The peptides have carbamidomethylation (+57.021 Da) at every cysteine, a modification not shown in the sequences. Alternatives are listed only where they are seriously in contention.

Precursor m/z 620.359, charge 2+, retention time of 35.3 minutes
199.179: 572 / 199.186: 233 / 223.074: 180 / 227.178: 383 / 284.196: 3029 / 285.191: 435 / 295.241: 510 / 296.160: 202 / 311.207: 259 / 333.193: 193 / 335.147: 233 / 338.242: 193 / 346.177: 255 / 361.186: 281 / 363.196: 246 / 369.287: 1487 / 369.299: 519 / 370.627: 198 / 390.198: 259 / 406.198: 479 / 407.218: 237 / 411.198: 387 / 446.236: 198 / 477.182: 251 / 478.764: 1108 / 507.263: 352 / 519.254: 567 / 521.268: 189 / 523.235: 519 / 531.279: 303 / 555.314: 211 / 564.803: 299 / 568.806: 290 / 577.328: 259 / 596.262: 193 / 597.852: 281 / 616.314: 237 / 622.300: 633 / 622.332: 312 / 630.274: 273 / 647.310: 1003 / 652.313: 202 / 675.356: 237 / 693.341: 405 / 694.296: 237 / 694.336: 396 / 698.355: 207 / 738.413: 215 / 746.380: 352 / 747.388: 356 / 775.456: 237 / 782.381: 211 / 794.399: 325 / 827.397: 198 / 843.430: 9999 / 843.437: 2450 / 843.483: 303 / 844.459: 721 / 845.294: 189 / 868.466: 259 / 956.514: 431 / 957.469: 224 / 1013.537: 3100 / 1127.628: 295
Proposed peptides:
  ILGLPVQEGTGR (0.99)
Modifications: none | Elemental formula: C54H94N16O17 | Calculated monoisotopic mass: 1238.6983 Da | Share of listed intensity explained: 54% | Bonds covered: 7 of 11 | Order not fixed by the main ion series: E8-G9, T10-R12
Peak annotations:
a2	199.18
b2	227.18
b3	284.20
y3	333.19
y9^2	478.76
y10^2	507.26
y5	519.25
y6-17	630.27
y6	647.31
y7	746.38
y8	843.43
y9	956.51
y10	1013.54

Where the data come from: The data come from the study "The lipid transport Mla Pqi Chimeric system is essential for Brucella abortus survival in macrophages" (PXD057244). Taxon: Brucella abortus. Sample conditions: material: cell lysate; extract: Strep-tag affinity pull-down of MpcA (MagStrep XT beads). The protease here was trypsin. Acquired on timsTOF Pro.